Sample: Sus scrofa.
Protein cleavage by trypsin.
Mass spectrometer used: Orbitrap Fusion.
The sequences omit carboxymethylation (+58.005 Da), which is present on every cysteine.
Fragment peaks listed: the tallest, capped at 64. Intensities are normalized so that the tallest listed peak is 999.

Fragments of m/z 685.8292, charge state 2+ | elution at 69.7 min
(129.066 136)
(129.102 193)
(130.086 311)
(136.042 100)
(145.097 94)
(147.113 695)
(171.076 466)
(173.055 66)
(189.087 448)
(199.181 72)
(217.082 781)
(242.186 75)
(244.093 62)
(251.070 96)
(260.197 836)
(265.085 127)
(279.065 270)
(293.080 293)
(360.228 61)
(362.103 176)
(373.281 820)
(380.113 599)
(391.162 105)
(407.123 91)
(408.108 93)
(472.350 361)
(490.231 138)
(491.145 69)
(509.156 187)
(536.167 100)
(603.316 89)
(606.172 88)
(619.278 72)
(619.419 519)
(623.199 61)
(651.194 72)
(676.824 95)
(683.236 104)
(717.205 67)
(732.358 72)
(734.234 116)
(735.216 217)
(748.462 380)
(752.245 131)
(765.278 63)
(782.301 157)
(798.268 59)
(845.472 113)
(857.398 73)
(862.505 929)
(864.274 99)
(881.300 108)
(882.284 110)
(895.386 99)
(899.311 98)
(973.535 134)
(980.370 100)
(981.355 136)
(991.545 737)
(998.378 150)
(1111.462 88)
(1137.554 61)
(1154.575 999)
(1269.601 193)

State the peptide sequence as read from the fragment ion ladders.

The neutral mass of the precursor (m/z 685.8292, 2+) is 1369.644 Da.

y series, C-terminal residue first, counted from water plus a proton (19.018):
y1 147.113: +128.095 = K
y2 260.197: +113.084 = L/I
y3 373.281: +113.084 = L/I
y4 472.350: +99.069 = V
y5 619.419: +147.069 = F
y6 748.462: +129.043 = E
y7 862.505: +114.043 = N
y8 991.545: +129.040 = E
y9 1154.575: +163.030 = M(+31.99)
y10 1269.601: +115.026 = D
Beyond the last y ion, up to the whole peptide (MH+): 101.05 = T

In the b series, reading runs from the N-terminus and begins at a proton (1.007):
b2 217.082: +216.075 = a gap that fits D + T, or E + S (order open)
b3 380.113: +163.031 = M(+31.99)
b4 509.156: +129.043 = E
b5 623.199: +114.043 = N
b6 752.245: +129.046 = E
b7 899.311: +147.066 = F
b8 998.378: +99.067 = V
b9 1111.462: +113.084 = L/I
How far from the last b ion to MH+ minus water? 241.18 = a gap that fits K + L/I (order open)

The match is TDM[Dioxidation]ENEFVIIK (calculated mass 1369.644 Da). The ladders do not distinguish L from I.

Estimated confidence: 0.90
Identified fragments:
* 129.10 = y1-H2O
* 130.09 = y1-NH3
* 147.11 = y1
* 189.09 = a2
* 217.08 = b2
* 242.19 = y2-H2O
* 244.09 = int(EN)
* 251.07 = int(DM[Dioxidation]-CO)
* 260.20 = y2
* 265.09 = int(M[Dioxidation]E-CO)
* 279.07 = int(DM[Dioxidation])
* 293.08 = int(M[Dioxidation]E)
* 360.23 = int(FVI)
* 362.10 = b3-H2O
* 373.28 = y3
* 380.11 = b3
* 391.16 = int(NEF)
* 407.12 = int(M[Dioxidation]EN)
* 408.11 = int(DM[Dioxidation]E)
* 472.35 = y4
* 490.23 = int(NEFV)
* 491.15 = b4-H2O
* 509.16 = b4
* 536.17 = int(M[Dioxidation]ENE)
* 606.17 = b5-NH3
* 619.42 = y5
* 623.20 = b5
* 676.82 = prec-H2O²⁺
* 734.23 = b6-H2O
* 735.22 = b6-NH3
* 748.46 = y6
* 752.25 = b6
* 845.47 = y7-NH3
* 862.51 = y7
* 881.30 = b7-H2O
* 882.28 = b7-NH3
* 899.31 = b7
* 973.54 = y8-H2O
* 980.37 = b8-H2O
* 981.36 = b8-NH3
* 991.55 = y8
* 998.38 = b8
* 1111.46 = b9
* 1137.55 = y9-NH3
* 1154.58 = y9
* 1269.60 = y10